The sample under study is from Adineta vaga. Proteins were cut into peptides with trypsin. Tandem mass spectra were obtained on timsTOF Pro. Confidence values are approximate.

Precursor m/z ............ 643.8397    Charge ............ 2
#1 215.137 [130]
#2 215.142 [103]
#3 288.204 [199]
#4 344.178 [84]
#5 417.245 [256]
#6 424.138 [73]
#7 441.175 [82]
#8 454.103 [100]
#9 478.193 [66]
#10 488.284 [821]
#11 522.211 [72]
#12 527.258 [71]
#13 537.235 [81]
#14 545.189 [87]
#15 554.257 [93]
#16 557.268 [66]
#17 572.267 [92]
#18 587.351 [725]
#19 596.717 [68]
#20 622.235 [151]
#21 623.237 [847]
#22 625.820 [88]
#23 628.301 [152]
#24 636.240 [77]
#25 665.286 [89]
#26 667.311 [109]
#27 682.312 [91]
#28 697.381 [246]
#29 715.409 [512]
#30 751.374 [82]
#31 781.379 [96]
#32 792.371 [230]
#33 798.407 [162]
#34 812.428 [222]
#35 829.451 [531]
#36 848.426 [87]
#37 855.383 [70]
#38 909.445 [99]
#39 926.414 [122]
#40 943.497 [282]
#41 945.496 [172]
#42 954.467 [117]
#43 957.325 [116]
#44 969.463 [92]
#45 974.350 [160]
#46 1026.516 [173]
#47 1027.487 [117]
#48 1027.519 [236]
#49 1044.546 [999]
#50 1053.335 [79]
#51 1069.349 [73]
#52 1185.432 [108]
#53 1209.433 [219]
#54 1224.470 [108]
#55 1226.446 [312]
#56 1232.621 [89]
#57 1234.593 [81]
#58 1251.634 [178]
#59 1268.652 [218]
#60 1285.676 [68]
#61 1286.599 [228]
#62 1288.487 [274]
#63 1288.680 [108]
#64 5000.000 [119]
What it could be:
1) EITNNQVAEIR (confidence 0.99)
Molecular formula: C53H91N17O20; Calculated monoisotopic mass: 1285.6626 Da; Intensity explained: 45%; Order not shown by the fragments: E1-I2, I10-R11
Peaks accounted for: 1044.546 is y9 | 488.284 is y4 | 587.351 is y5 | 829.451 is y7 | 715.409 is y6 | 943.497 is y8 | 417.245 is y3 | 1027.519 is y9-17 | 812.428 is y7-17 | 288.204 is y2 | 215.137 is a2 | 781.379 is b7-18 | 554.257 is b5-18 | 572.267 is b5 | 682.312 is b6-18 | 344.178 is b3